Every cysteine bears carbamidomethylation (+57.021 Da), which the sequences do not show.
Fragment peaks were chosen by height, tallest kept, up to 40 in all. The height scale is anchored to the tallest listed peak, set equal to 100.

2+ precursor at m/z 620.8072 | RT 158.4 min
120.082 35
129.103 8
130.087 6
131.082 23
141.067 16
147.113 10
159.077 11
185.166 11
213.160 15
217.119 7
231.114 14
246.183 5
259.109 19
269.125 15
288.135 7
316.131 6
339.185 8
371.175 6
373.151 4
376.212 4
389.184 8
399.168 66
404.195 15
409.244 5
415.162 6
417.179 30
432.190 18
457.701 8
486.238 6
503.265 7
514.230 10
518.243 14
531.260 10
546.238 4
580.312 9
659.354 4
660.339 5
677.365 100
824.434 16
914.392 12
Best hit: (-17.03)-QFGTFPGNYVK
Confidence: secure
Molecular formula: C60H81N13O16
Monoisotopic mass: 1239.5924 Da
Precursor mass error: +6.0 ppm
Intensity explained: 78%
Residues whose order the peaks leave open: Q1-F2, G7-N8
Fragment assignments: [(147.113, "y1"), (246.183, "y2"), (409.244, "y3"), (580.312, "y5"), (677.365, "y6"), (339.185, "y6++"), (824.434, "y7"), (259.109, "b2"), (316.131, "b3"), (417.179, "b4"), (129.103, "y1-H2O"), (130.087, "y1-NH3"), (660.339, "y6-NH3"), (399.168, "b4-H2O"), (546.238, "b5-H2O"), (231.114, "a2"), (288.135, "a3"), (389.184, "a4"), (131.082, "internal GT-CO"), (141.067, "internal GT-H2O"), (159.077, "internal GT"), (269.125, "internal PGN"), (432.190, "internal PGNY"), (531.260, "internal PGNYV"), (120.082, "imm(F)")]

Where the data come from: This sample is of Homo sapiens origin. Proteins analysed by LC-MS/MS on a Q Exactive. Experimental condition: method: Q Exactive, LC-MS/MS. enzyme=trypsin. Ion dissociation was performed by HCD.